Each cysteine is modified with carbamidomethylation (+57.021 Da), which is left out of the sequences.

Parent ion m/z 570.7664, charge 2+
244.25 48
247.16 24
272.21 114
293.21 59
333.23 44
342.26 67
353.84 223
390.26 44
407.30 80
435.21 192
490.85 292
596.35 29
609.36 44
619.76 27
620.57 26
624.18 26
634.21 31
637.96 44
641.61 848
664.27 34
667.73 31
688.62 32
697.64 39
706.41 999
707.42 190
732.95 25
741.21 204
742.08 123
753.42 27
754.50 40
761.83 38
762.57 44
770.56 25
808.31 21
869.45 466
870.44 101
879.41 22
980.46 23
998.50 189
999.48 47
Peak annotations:
- 333.23: y3 +ADK
- 609.36: y5 +FE
- 706.41: y6 +P
- 353.84: y6^2+
- 869.45: y7 +Y
- 998.50: y8 +E
- 272.21: b3 +AAE
- 435.21: b4 +Y
- 808.31: b7 +PFE
- 879.41: b8 +A
- 980.46: y8-H2O
- 490.85: y8-H2O^2+
- 407.30: a4
- 707.42: y6 isotope
- 870.44: y7 isotope
- 999.48: y8 isotope
Sequences that fit: {"AAEYPFEADK": "99%"}
Modified residues: none
Chemical formula: C52H73N11O18
Monoisotopic mass: 1139.5135 Da
Measured neutral mass: 1139.518 Da

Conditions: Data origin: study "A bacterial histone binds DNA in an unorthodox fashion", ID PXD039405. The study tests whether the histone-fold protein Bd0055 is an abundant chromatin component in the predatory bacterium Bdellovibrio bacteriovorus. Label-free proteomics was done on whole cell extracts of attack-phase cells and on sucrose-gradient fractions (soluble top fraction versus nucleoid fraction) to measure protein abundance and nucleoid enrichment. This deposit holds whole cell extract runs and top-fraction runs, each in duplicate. The sample: organism: Bdellovibrio bacteriovorus; material: cells; extract: sucrose gradient top fraction (soluble cytosolic proteins); method: LTQ Orbitrap Velos, CID, 120 min stepped gradient. enzyme=trypsin. Fragmentation mode: CID. Fragment tolerance: 0.5 m/z.